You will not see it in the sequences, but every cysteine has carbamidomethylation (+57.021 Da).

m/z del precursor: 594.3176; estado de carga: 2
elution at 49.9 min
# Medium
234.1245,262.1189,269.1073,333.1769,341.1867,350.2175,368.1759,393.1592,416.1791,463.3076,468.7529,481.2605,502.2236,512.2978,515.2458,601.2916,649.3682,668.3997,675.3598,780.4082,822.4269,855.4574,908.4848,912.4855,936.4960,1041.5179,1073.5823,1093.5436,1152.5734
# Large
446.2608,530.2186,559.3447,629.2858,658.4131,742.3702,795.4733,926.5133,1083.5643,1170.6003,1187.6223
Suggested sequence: NFMHVLLGEK, 99%
PTMs: none
Elemental formula: C54H86N14O14S
Theoretical neutral mass: 1186.6169 Da
Precursor error: +3.2 ppm
Share of listed intensity explained: 76%
Cleavages seen: 8 of 9
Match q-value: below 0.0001
Residues whose order the peaks leave open: G8-E9
Identified fragments:
mz,ion
234.1245,a2
262.1189,b2
269.1073,internal-MH
333.1769,y3
350.2175,internal-HVL
368.1759,internal-MHV
393.1592,b3
446.2608,y4
481.2605,internal-MHVL
502.2236,a4
515.2458,internal-FMHV
530.2186,b4
559.3447,y5
601.2916,a5
629.2858,b5
658.4131,y6
742.3702,b6
795.4733,y7
855.4574,b7
926.5133,y8
1041.5179,b9
1073.5823,y9
1187.6223,parent

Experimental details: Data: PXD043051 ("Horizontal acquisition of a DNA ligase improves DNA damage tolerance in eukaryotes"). The material is from Adineta vaga. Enzyme used for proteolysis: trypsin. Spectrometer: timsTOF Pro.